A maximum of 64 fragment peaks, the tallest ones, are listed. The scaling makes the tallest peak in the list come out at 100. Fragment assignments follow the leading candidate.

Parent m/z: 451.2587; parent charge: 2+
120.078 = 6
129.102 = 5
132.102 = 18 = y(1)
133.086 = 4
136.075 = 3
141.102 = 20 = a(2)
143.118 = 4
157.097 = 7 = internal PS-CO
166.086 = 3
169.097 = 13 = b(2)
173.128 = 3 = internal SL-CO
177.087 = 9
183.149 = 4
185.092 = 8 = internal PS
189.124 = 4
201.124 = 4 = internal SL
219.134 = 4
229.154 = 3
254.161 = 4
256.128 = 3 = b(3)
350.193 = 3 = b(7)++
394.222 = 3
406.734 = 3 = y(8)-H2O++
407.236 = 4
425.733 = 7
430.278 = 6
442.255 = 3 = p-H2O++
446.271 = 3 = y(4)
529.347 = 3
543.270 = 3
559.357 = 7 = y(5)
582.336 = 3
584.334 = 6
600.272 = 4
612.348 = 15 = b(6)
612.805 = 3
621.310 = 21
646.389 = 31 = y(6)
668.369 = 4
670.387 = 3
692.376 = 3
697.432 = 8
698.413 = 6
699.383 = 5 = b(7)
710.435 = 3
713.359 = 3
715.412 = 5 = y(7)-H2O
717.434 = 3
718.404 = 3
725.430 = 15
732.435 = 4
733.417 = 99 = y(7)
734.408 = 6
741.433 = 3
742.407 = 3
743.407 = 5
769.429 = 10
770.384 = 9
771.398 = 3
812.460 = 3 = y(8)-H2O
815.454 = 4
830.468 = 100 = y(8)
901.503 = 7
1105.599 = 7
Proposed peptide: APSSLRSAL
Match confidence: 99%
Next best: none in contention
Formula: C38H68N12O13
Mass error: -0.0 ppm
Intensity explained: 61%
Order taken from the database: none

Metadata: The specimen is from Homo sapiens. Conditions of this sample: strain: C1R.B*07:02; material: B-lymphoblastoid cells; genotype: transfected with HLA-B*07:02; treatment: uninfected; extract: HLA class I peptides immunopurified with W6/32 antibody; fraction: pool 3. Was there a digestion step? No, the peptides were measured without protease treatment. Spectrometer: Q Exactive.